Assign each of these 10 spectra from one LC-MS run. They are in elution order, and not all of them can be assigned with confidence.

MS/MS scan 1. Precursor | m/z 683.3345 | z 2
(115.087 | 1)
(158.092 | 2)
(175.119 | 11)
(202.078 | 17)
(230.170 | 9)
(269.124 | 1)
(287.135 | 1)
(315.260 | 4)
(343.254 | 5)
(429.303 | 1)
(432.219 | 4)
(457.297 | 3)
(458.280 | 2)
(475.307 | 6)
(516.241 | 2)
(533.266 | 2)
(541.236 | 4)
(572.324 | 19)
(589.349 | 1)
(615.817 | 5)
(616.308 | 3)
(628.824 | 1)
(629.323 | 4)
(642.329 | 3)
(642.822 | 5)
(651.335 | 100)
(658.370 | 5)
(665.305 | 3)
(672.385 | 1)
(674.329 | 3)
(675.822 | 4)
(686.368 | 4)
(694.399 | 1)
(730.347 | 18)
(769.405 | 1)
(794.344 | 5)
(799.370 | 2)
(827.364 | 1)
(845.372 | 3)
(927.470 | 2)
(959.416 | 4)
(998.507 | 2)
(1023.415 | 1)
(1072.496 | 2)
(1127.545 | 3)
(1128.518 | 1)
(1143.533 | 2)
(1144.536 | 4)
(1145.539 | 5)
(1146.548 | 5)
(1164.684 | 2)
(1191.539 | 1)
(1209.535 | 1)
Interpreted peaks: y1 +R 175.119, y4 +GAE 432.219, y5 +T 533.266, y7 +NM[Oxidation] 794.344, y9 +NN[Deamidated] 1023.415, b1 +[TMT6plex]-L 343.254, b2 +N 457.297, b3 +N[Deamidated] 572.324, b4 +N 686.368, b9 1191.539, y1-NH3 158.092, y2-NH3 287.135, y5-NH3 516.241, y6-CH4SO 616.308, y7-CH4SO 730.347, y8-CH4SO 845.372, y9-CH4SO 959.416, b5-CH4SO 769.405, b7-CH4SO 927.470, b8-CH4SO 998.507, b9-CH4SO 1127.545, a1 315.260, a2 429.303, a4 658.370, parent-CH4SO 2+ 651.335, parent-H2O 2+ 674.329, intact tag 230.170
Hits: {"[TMT6plex]-LNN[Deamidated]NM[Oxidation]TGAER": 0.90, "[TMT6plex]-LN[Deamidated]NNM[Oxidation]TGAER": 0.10}
The peaks do not settle the modification site.

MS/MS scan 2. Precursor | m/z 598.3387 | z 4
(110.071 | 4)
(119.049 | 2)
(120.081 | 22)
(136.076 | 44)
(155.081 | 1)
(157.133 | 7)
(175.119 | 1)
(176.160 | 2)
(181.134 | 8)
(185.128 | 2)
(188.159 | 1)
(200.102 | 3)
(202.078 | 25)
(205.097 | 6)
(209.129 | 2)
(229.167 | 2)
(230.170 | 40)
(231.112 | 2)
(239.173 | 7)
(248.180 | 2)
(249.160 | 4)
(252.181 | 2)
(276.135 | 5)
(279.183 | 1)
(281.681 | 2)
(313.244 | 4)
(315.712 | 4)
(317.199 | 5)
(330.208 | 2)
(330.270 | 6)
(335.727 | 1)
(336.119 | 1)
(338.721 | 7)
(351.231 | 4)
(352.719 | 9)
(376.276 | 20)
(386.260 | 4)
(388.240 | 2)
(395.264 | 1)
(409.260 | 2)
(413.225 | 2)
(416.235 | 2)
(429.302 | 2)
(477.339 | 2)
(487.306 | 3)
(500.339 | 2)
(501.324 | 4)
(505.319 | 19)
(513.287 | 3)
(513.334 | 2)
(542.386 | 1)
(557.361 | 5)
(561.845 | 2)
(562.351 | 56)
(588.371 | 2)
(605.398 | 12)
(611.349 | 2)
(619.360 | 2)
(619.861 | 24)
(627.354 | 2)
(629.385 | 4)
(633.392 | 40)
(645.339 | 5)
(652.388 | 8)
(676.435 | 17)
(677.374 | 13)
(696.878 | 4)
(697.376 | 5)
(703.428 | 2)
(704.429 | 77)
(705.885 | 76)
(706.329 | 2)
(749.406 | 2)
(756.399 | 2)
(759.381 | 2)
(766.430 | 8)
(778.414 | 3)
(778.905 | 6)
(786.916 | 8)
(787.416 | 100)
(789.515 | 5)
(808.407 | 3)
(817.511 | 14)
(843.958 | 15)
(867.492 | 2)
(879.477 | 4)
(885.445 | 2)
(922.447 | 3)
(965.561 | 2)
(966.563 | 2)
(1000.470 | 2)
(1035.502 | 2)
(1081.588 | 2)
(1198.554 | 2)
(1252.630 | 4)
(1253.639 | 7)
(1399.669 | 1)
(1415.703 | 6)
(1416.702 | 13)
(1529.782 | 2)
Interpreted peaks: y1 +K[TMT6plex] 376.276, y2 +E 505.319, y3 +F 652.388, y4 +N 766.430, y6 2+ +DK[TMT6plex] 619.861, y7 2+ +D 677.374, y8 2+ +G 705.885, y9 2+ +Y 787.416, y10 2+ +I 843.958, y11 2+ +A 879.477, b3 +K[TMT6plex]FG 562.351, b3 2+ 281.681, b4 +A 633.392, b4 2+ 317.199, b5 +A 704.429, b5 2+ 352.719, b6 +I 817.511, b6 2+ 409.260, y2-H2O 487.306, y4-NH3 749.406, y6-NH3 2+ 611.349, y8-H2O 2+ 696.878, y8-NH3 2+ 697.376, y9-H2O 2+ 778.414, y9-NH3 2+ 778.905, a1 330.270, a2 477.339, a4 605.398, a5 676.435, a6 789.515, internal AI-CO 157.133, internal AI 185.128, internal GAA 200.102, internal FG 205.097, internal FGA 276.135, internal YGD 336.119, internal GDDK[TMT6plex] 645.339, immonium F 120.081, immonium Y 136.076, intact tag 230.170
Hits: {"K[TMT6plex]FGAAIYGDDK[TMT6plex]NFEK[TMT6plex]": 0.98}

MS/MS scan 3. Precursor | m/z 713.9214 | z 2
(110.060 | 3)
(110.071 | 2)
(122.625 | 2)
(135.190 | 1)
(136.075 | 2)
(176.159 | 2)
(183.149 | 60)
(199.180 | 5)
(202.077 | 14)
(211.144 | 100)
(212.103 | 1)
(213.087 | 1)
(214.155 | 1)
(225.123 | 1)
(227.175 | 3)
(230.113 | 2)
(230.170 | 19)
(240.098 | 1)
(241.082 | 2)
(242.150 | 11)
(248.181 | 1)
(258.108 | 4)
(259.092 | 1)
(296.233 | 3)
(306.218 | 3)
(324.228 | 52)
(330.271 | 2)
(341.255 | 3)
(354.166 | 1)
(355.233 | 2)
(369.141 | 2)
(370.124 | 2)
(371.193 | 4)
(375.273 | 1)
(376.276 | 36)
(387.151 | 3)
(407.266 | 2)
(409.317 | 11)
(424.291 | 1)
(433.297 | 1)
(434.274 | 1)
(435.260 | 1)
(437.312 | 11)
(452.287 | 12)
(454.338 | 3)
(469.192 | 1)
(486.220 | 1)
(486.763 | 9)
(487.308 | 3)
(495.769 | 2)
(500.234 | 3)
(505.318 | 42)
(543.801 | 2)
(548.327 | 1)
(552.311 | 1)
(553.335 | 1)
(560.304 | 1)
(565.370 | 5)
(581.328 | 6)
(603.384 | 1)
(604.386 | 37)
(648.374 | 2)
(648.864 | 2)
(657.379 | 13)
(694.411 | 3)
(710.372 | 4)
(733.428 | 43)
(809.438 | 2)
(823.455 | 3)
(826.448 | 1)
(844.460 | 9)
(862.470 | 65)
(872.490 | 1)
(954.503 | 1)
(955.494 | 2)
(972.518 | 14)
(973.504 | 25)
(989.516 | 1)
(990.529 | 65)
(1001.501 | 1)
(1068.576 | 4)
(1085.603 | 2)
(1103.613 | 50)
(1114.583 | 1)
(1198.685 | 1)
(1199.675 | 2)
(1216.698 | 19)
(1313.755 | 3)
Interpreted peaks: y1 +K[TMT6plex] 376.276, y2 +E 505.318, y3 +V 604.386, y4 +E 733.428, y5 +E 862.470, y6 +Q 990.529, y6 2+ 495.769, y7 +I 1103.613, y7 2+ 552.311, y8 +I 1216.698, y9 +P 1313.755, y9 2+ 657.379, b2 +IP 211.144, b3 +I 324.228, b4 +I 437.312, b5 +Q 565.370, b6 +E 694.411, b7 +E 823.455, y2-H2O 487.308, y5-H2O 844.460, y6-H2O 972.518, y6-NH3 973.504, y6-H2O 2+ 486.763, y7-H2O 1085.603, y7-NH3 2+ 543.801, y8-H2O 1198.685, y8-NH3 1199.675, y9-H2O 2+ 648.374, y9-NH3 2+ 648.864, b3-H2O 306.218, a2 183.149, a3 296.233, a4 409.317, internal II-CO 199.180, internal IQ-CO 214.155, internal II 227.175, internal QE-CO 230.113, internal QE-H2O 240.098, internal EE-H2O 241.082, internal IQ 242.150, internal QE 258.108, internal EE 259.092, internal IIQ 355.233, internal QEE-H2O 369.141, internal IQE 371.193, internal QEE 387.151, internal PIIQ 452.287, internal QEEV 486.220, internal IQEE 500.234, internal PIIQE 581.328, internal PIIQEE 710.372, intact tag 230.170
Hits: {"IPIIQEEVEK[TMT6plex]": 0.99}

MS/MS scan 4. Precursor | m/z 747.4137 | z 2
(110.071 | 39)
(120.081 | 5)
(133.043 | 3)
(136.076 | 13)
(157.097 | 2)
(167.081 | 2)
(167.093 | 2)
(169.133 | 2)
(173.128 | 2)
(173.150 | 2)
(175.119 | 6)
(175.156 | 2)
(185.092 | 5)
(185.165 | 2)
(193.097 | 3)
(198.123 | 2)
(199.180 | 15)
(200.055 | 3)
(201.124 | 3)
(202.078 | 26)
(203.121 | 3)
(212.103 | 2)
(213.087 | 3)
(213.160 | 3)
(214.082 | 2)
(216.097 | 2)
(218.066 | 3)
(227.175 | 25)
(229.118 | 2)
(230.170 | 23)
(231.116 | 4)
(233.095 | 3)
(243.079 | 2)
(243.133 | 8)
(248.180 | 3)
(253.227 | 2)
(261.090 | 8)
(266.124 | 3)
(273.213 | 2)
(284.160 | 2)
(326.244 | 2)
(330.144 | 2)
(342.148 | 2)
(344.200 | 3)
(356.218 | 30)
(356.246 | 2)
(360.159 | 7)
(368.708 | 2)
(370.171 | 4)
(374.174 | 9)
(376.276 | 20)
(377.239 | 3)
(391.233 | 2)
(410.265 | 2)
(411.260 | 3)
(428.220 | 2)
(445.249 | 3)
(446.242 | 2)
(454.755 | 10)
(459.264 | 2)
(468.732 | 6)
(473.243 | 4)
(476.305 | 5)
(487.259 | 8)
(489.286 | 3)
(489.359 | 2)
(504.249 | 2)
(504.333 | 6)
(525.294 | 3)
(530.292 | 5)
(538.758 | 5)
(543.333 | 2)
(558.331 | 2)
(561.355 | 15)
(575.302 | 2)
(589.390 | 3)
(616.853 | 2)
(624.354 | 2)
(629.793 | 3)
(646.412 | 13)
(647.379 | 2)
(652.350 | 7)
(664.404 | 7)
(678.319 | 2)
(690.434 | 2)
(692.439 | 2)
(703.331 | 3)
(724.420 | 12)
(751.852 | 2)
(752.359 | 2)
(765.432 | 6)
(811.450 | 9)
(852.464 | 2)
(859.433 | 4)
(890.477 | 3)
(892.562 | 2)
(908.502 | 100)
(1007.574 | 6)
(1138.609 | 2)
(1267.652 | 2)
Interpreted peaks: y1 +K[TMT6plex] 376.276, y2 +Q 504.333, y3 +G 561.355, y4 +Y 724.420, y5 +S 811.450, y6 +P 908.502, y6 2+ 454.755, y7 +V 1007.574, y8 +M 1138.609, y9 +E 1267.652, b2 +LL 227.175, b3 +E 356.218, b4 +M 487.259, y6-NH3 2+ 446.242, a2 199.180, a4 459.264, internal PS-CO 157.097, internal PS-H2O 167.081, internal PS 185.092, internal MV-CO 203.121, internal MV 231.116, internal EM-CO 233.095, internal EM-H2O 243.079, internal LE 243.133, internal EM 261.090, internal VPS 284.160, internal EMV-H2O 342.148, internal EMV 360.159, internal LEM 374.174, internal LEMV 473.243, immonium Y 136.076, intact tag 230.170
Hits: {"LLEMVPSYGQK[TMT6plex]": 0.99}

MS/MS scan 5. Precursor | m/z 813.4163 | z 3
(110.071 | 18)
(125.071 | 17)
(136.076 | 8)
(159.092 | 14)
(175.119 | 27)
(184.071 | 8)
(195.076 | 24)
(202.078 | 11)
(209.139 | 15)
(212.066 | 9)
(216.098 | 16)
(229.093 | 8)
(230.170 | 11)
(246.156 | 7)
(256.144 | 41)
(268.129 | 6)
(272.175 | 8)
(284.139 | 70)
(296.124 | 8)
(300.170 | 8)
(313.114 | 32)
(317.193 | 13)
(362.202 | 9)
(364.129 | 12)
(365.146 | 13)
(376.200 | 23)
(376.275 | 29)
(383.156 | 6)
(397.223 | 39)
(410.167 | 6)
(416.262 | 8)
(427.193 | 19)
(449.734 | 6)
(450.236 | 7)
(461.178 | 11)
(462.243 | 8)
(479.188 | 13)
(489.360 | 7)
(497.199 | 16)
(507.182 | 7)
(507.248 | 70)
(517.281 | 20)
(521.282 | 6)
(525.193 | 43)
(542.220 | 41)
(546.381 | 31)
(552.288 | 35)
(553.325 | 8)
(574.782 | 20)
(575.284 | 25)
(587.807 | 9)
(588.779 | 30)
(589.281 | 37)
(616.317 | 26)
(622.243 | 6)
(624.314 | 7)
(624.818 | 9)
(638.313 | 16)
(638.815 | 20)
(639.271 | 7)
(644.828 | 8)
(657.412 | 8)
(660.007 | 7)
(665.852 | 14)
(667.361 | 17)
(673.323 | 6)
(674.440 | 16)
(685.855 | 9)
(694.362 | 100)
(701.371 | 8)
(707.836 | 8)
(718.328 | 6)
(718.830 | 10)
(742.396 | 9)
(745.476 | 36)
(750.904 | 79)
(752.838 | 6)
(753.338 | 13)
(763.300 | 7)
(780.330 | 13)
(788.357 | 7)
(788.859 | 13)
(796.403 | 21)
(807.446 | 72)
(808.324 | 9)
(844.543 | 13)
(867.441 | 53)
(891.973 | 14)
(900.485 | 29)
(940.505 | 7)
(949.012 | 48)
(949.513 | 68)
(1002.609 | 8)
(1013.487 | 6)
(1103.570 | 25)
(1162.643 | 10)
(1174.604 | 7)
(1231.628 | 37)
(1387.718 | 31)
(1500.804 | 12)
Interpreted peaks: y1 +K[TMT6plex] 376.275, y2 +I 489.360, y3 +G 546.381, y4 +Q 674.440, y5 +A 745.476, y6 +V 844.543, y8 +SA 1002.609, y9 +C[Carbamidomethyl] 1162.643, b3 +[TMT6plex]-GET 517.281, b5 2+ +PH 376.200, b6 2+ +F 449.734, b7 +D 1013.487, b7 2+ 507.248, b8 2+ +Y 588.779, b9 2+ +V 638.313, b10 2+ +C[Carbamidomethyl] 718.328, y4-NH3 657.412, b11-H2O 2+ 752.838, b12-H2O 2+ 788.357, immonium H 110.071, immonium Y 136.076, intact tag 230.170, b6 2+ isotope 450.236, b8 2+ isotope 589.281, b9 2+ isotope 638.815, b10 2+ isotope 718.830, b11-H2O 2+ isotope 753.338, b12-H2O 2+ isotope 788.859
Hits: {"[TMT6plex]-GETPHFDYVC[Carbamidomethyl]SAVAQGIK[TMT6plex] as its M+1 isotope": 0.90}

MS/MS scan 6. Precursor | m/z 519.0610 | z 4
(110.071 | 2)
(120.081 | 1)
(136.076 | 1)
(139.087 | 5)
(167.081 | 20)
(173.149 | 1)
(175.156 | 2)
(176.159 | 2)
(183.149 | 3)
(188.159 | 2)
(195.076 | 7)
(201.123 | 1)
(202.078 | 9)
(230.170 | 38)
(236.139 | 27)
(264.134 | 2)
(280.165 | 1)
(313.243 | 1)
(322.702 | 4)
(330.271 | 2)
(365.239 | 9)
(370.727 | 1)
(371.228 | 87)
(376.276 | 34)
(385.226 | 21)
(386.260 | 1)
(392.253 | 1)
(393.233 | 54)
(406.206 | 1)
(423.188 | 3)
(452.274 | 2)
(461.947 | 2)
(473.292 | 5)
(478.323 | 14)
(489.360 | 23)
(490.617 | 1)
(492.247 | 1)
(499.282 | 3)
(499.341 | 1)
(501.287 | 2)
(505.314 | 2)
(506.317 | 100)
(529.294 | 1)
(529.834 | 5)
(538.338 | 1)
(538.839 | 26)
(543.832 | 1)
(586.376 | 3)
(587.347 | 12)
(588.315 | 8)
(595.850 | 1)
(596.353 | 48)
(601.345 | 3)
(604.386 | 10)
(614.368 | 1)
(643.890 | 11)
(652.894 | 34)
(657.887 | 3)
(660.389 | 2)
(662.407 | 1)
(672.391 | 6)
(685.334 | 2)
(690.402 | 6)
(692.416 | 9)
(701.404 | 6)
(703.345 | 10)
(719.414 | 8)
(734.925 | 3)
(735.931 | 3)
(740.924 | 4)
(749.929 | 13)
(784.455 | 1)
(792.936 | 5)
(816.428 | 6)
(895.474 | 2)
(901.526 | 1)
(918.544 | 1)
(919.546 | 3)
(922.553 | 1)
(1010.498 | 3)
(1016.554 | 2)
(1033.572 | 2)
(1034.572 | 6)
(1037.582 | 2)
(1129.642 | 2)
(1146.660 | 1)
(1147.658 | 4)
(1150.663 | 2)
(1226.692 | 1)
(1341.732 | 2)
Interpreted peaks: -
Hits: no confident match

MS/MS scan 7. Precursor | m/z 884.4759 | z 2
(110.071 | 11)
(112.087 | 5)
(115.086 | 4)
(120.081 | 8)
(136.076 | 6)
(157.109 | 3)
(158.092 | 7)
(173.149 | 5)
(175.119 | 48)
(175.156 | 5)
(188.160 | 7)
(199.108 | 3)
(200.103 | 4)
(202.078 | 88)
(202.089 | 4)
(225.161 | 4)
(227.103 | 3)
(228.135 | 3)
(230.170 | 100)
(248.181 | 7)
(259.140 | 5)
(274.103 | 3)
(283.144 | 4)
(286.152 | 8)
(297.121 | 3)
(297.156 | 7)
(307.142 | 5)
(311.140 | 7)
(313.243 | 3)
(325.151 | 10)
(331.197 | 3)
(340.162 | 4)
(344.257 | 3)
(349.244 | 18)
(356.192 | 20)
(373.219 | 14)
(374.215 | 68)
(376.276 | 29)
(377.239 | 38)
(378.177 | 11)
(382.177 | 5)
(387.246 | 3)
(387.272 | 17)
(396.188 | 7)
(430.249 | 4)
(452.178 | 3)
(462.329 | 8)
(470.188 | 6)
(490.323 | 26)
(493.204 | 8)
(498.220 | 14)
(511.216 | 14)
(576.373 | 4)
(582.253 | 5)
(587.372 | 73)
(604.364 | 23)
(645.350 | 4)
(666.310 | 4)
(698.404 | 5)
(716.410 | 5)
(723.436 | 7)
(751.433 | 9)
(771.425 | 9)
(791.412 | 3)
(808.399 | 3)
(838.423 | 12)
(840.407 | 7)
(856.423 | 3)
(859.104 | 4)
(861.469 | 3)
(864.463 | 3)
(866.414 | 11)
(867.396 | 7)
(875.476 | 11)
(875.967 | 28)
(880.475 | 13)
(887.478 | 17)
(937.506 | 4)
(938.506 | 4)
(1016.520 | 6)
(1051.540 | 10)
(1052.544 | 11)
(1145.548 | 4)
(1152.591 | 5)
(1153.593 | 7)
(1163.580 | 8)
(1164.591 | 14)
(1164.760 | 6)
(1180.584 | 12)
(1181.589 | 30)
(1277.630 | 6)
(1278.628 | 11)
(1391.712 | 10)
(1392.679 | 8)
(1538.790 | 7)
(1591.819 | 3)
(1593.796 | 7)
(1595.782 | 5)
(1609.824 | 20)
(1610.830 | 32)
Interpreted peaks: y1 +K[TMT6plex] 376.276, y3 +PN 587.372, y4 +E 716.410, y6 +GN 887.478, y7 +E 1016.520, y8 +F 1163.580, b1 +[TMT6plex]-F 377.239, b2 +L 490.323, b3 +N 604.364, b4 +F 751.433, b5 +E 880.475, b6 +G 937.506, b7 +N 1051.540, b8 +E 1180.584, b9 +P 1277.630, y4-H2O 698.404, a1 349.244, a2 462.329, a3 576.373, a4 723.436, a8 1152.591, immonium F 120.081, intact tag 230.170, b6 isotope 938.506, b7 isotope 1052.544, a8 isotope 1153.593, y8 isotope 1164.591, b8 isotope 1181.589, b9 isotope 1278.628
Hits: {"[TMT6plex]-FLNFEGNEPNK[TMT6plex] as its M+1 isotope": 0.99}

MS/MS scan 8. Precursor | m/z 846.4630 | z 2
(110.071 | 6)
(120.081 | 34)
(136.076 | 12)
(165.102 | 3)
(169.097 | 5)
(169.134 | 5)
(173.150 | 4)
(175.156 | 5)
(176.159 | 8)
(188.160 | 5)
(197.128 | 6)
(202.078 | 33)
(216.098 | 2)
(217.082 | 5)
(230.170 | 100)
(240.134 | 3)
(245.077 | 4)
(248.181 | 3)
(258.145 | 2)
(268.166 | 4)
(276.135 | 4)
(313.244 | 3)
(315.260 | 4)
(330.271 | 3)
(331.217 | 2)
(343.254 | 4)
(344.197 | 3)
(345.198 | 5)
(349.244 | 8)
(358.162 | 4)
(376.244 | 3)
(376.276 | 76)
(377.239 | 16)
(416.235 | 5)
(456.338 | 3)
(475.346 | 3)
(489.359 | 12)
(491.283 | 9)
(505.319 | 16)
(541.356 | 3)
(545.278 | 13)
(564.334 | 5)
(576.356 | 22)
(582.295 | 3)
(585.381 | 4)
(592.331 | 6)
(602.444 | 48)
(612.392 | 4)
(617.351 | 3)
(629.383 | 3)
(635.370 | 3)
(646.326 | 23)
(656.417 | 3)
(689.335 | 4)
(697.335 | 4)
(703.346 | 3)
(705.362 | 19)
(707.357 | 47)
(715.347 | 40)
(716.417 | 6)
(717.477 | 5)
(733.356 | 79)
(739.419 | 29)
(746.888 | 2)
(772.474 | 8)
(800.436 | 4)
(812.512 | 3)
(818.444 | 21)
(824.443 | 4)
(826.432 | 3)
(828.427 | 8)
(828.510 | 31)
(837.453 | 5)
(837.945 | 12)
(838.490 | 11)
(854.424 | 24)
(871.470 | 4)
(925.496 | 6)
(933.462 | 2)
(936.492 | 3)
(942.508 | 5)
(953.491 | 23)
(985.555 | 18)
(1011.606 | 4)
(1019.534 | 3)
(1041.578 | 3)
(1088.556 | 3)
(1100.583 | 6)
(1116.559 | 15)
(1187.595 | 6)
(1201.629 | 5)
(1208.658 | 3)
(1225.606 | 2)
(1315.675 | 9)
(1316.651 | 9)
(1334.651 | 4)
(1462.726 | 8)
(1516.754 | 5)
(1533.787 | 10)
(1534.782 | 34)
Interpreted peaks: y1 +K[TMT6plex] 376.276, y2 +E 505.319, y3 +A 576.356, y4 +Y 739.419, y5 +V 838.490, y6 +F 985.555, y7 +D 1100.583, y8 +T 1201.629, y9 +N 1315.675, b1 +[TMT6plex]-F 377.239, b2 +N 491.283, b3 +T 592.331, b4 +D 707.357, b5 +F 854.424, b6 +V 953.491, b7 +Y 1116.559, b8 +A 1187.595, a1 349.244, a3 564.334, a5 826.432, a6 925.496, a7 1088.556, parent-H2O 2+ 837.453, parent-NH3 2+ 837.945, immonium F 120.081, immonium Y 136.076, intact tag 230.170
Hits: {"[TMT6plex]-FNTDFVYAEK[TMT6plex]": 0.90}

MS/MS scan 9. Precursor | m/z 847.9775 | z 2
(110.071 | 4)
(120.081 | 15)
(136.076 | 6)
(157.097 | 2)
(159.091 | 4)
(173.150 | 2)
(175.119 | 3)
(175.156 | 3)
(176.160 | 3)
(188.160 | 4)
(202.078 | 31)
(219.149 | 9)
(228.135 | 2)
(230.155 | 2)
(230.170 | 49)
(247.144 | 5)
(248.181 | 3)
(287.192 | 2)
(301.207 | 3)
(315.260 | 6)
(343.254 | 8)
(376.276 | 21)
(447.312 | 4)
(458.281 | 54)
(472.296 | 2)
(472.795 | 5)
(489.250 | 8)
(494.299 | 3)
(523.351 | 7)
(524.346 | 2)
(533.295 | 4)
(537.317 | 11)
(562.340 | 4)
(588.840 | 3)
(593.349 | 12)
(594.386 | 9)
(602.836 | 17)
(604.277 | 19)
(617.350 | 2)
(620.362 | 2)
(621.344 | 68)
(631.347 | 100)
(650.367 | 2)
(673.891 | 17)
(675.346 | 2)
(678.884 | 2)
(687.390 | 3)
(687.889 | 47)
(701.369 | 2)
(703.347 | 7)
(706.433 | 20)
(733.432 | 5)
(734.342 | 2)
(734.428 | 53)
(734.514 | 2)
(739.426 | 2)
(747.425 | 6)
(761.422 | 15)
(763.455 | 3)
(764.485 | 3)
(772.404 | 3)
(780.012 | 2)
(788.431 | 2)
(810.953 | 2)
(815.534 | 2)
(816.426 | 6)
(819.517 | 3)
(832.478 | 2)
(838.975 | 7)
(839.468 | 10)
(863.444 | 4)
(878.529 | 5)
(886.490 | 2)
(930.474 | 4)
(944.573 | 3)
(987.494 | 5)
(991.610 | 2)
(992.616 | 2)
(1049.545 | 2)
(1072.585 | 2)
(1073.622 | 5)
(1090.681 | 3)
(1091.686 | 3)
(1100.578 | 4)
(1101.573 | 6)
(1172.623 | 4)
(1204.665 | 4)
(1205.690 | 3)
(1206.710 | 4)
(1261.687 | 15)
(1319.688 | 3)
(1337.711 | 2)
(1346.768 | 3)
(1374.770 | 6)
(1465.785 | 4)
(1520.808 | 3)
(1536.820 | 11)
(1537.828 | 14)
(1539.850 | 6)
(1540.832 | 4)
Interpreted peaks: y1 +K[TMT6plex] 376.276, y3 +AF 594.386, y5 +GI 764.485, y6 +N 878.529, y7 +L 991.610, y8 +V 1090.681, b1 +[TMT6plex]-G 287.192, b3 +SD 489.250, b4 +D 604.277, b5 +V 703.347, b6 +L 816.426, b7 +N 930.474, b8 +G 987.494, b9 +I 1100.578, a5 675.346, a6 788.431, a9 1072.585, parent-NH3 2+ 838.975, immonium F 120.081, intact tag 230.170, y7 isotope 992.616, y8 isotope 1091.686, b9 isotope 1101.573
Hits: {"[TMT6plex]-GSDDVLNGIAFK[TMT6plex] as its M+1 isotope": 0.90}

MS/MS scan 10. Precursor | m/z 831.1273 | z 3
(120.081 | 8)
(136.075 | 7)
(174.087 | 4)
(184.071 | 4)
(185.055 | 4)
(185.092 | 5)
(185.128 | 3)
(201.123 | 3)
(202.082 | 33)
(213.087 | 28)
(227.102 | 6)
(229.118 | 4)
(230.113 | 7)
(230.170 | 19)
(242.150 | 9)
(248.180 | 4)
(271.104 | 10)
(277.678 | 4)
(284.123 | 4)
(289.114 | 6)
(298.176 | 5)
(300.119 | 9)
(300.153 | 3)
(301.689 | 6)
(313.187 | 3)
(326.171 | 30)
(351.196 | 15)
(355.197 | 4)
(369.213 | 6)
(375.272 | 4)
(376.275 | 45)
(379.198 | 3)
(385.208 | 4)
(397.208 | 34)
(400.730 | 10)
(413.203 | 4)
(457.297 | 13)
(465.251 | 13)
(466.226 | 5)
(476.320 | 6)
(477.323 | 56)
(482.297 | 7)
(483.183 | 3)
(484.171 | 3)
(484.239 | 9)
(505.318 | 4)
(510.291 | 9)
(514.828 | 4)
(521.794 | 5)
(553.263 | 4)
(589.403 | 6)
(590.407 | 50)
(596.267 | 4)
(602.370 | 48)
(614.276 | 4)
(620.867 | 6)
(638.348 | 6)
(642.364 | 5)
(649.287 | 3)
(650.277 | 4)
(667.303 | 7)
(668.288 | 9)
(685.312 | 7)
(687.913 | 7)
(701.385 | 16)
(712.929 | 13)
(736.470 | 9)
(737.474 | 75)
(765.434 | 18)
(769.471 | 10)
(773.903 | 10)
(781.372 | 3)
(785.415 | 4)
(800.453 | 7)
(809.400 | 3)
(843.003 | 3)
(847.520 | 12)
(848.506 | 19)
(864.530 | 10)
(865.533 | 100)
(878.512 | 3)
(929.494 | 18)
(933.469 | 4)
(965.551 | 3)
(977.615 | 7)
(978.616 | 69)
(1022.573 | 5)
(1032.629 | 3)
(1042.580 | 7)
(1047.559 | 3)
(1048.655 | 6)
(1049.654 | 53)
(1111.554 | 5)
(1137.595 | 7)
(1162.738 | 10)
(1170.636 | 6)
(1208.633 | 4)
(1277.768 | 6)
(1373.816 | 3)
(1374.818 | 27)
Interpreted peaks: y1 +K[TMT6plex] 376.275, y2 +E 505.318, y3 +P 602.370, y3 2+ 301.689, y4 +Y 765.434, y5 +L 878.512, y6 +S 965.551, y7 +G 1022.573, y8 +N[Deamidated] 1137.595, y9 +A 1208.633, b2 +[TMT6plex]-NL 457.297, b4 +PM[Oxidation] 701.385, b5 +V 800.453, b6 +E 929.494, b7 +L 1042.580, b8 +Q 1170.636, immonium Y 136.075, intact tag 230.170
Hits: {"[TMT6plex]-NLPM[Oxidation]VELQLAN[Deamidated]GSLYPEK[TMT6plex]": 0.80, "[TMT6plex]-NLPM[Oxidation]VELQLANGSLYPEK[TMT6plex] as its M+1 isotope": 0.10}
Either deamidation, or the instrument picked a heavier isotope.

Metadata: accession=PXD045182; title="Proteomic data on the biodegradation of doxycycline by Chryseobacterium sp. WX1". The biological material was derived from Chryseobacterium sp. P567. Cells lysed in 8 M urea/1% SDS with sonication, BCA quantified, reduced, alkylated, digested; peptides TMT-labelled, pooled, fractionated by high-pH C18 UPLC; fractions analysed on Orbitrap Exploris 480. Conditions of this sample: strain: WX1; material: cells; time: 24 h; medium: doxycycline degradation medium. Digestion: trypsin. Fragmentation: HCD; instrument: Orbitrap Exploris 480.